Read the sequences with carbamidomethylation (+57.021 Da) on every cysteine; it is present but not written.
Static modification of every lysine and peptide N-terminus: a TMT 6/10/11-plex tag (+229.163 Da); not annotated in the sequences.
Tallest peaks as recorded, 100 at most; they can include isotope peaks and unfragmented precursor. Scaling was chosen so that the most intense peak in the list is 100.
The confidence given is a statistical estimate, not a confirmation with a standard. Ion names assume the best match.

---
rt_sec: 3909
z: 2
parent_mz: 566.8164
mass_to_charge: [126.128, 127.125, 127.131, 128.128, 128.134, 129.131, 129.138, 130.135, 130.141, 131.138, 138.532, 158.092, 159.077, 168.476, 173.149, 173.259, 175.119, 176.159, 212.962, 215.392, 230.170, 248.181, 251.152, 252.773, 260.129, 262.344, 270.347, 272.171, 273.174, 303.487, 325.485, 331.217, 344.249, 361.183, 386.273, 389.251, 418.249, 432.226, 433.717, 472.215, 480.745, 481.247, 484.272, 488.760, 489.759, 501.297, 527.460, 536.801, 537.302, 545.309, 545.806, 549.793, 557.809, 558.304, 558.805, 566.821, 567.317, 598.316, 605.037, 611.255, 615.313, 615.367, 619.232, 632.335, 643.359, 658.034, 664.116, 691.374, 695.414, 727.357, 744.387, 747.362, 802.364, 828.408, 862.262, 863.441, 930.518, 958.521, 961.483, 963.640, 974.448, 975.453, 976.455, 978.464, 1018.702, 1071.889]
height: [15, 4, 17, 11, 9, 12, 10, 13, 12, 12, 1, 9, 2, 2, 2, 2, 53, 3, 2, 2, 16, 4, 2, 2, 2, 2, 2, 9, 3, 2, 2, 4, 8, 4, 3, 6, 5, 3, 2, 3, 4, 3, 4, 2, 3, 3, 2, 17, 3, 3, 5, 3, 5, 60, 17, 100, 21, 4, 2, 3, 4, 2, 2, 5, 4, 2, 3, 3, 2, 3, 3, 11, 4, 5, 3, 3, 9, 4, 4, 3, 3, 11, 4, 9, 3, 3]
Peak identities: y1 at 175.119; y3 at 389.251; y5 at 632.335; y6 at 747.362; b1 at 386.273; b2 at 501.297; b4 at 744.387; b6 at 958.521; y1-NH3 at 158.092; y5-NH3 at 615.313; b2-NH3 at 484.272; b3-NH3 at 598.316; b4-NH3 at 727.357; b5-NH3 at 828.408; a6 at 930.518; prec-H2O^2+ at 557.809; prec-NH3^2+ at 558.304; prec^2+ at 566.821; whole tag at 230.170; reporter ion at 126.128; reporter ion at 127.125; reporter ion at 127.131; reporter ion at 128.128; reporter ion at 128.134; reporter ion at 129.131; reporter ion at 129.138; reporter ion at 130.135; reporter ion at 130.141; reporter ion at 131.138; prec-NH3^2+ isotope at 558.805
Call: RDNETLR
Conf.: 0.75
Precursor neutral mass: 1131.618 Da

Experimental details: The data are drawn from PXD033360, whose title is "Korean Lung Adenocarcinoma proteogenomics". The sample was sourced from Homo sapiens. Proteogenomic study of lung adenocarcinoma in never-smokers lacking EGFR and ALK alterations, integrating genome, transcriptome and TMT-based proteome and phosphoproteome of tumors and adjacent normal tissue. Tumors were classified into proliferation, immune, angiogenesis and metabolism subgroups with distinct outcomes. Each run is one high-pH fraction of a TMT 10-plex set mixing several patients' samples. Experimental condition: material: lung tissue; clinical group: never-smoker lung adenocarcinoma without EGFR or ALK alteration; extract: tryptic peptides, high-pH reversed-phase fraction, global proteome; fraction: 8. Proteins were cut into peptides with trypsin. Peptides were fragmented with HCD and the spectra were recorded on Q Exactive.